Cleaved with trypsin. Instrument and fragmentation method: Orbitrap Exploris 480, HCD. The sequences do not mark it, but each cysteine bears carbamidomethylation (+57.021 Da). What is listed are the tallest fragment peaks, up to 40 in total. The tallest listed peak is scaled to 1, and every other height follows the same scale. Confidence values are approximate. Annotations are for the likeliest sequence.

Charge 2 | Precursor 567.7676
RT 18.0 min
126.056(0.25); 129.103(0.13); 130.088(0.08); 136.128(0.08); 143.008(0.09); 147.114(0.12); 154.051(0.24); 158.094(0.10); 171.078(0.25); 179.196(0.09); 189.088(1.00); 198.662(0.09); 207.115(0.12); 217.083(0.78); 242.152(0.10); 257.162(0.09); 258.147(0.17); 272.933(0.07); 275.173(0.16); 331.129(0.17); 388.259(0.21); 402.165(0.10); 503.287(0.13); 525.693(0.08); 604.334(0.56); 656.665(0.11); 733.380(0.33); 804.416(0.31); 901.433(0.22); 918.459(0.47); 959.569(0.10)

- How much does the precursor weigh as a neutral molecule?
  The neutral mass is 1133.521 Da, from (m/z − 1.00728) × 2.

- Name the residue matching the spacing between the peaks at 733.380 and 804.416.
  The residue matching the gap of 71.036 is alanine (A), residue mass 71.037.

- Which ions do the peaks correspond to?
    129.10 y1-H2O
  130.09 y1-NH3
  147.11 y1
  189.09 a2
  217.08 b2
  242.15 internal-LQ
  257.16 y2-H2O
  258.15 y2-NH3
  275.17 y2
  331.13 b3
  388.26 y3
  402.17 b4
  503.29 y4
  604.33 y5
  733.38 y6
  804.42 y7
  901.43 y8-NH3
  918.46 y8

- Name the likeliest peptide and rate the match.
  1) SENAETDLQK - 99%